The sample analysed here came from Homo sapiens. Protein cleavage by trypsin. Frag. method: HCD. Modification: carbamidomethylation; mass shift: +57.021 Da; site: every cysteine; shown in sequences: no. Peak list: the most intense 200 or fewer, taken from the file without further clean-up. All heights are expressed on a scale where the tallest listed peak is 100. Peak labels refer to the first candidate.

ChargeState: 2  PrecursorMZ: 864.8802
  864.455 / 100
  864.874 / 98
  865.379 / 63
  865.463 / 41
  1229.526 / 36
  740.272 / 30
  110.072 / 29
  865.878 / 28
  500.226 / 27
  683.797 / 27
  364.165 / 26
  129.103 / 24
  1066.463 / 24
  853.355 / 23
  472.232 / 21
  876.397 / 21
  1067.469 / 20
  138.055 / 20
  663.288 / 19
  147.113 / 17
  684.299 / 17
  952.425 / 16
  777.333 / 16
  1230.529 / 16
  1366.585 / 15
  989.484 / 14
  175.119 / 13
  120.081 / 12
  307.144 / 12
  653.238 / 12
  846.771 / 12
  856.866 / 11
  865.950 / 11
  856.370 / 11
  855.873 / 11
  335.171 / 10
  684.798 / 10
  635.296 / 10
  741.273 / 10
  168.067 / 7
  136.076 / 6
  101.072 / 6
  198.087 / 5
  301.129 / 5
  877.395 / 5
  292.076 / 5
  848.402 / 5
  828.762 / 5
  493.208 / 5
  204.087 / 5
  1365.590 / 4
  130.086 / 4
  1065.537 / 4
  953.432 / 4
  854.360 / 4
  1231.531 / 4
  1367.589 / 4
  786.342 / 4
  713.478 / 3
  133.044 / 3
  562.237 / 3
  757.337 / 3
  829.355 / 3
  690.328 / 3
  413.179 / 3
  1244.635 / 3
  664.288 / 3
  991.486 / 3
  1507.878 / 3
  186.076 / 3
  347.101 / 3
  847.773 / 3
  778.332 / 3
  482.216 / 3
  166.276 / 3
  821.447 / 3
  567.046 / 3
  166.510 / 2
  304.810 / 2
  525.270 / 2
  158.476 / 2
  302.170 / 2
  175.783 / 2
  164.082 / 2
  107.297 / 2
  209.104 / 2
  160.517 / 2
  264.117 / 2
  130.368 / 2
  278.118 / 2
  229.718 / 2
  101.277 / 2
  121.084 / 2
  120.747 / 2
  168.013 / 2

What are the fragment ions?
147.113 is y1 | 307.144 is y2 | 364.165 is y3 | 493.208 is y4 | 653.238 is y5 | 740.272 is y6 | 853.355 is y7 | 952.425 is y8 | 1066.463 is y9 | 1229.526 is y10 | 1366.585 is y11 | 683.797 is y11²⁺ | 757.337 is y12²⁺ | 829.355 is y14²⁺ | 500.226 is b5 | 663.288 is b6 | 777.333 is b7 | 876.397 is b8 | 989.484 is b9 | 1365.590 is b12 | 129.103 is y1-H2O | 130.086 is y1-NH3 | 198.087 is b3-H2O | 482.216 is b5-H2O | 472.232 is a5 | 635.296 is a6 | 848.402 is a8 | 855.873 is parent-H2O²⁺ | 864.874 is parent²⁺ | 301.129 is int. HY | 347.101 is int. CEG | 562.237 is int. FHYN | 110.072 is imm H | 120.081 is imm F | 133.044 is imm C(cam) | 136.076 is imm Y | 121.084 is imm F+i | 664.288 is b6+i | 684.299 is y11²⁺+i | 684.798 is y11²⁺+2i | 741.273 is y6+i | 778.332 is b7+i | 854.360 is y7+i | 856.370 is parent-H2O²⁺+i | 856.866 is parent-H2O²⁺+2i | 865.379 is parent²⁺+i | 865.878 is parent²⁺+2i | 877.395 is b8+i | 953.432 is y8+i | 1067.469 is y9+i | 1230.529 is y10+i | 1231.531 is y10+2i | 1367.589 is y11+i

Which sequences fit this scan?
1. ASGFHYNVLSCEGCK, 99%

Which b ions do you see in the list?
b5, b6, b7, b8, b9 and b12.

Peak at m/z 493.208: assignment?
At m/z 493.208 the ion is y4, which denotes the last 4 residues (EGCK), charge 1+.

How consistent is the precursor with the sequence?
Theoretical m/z 864.8771; mass error +3.6 ppm.

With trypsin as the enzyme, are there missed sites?
No missed sites.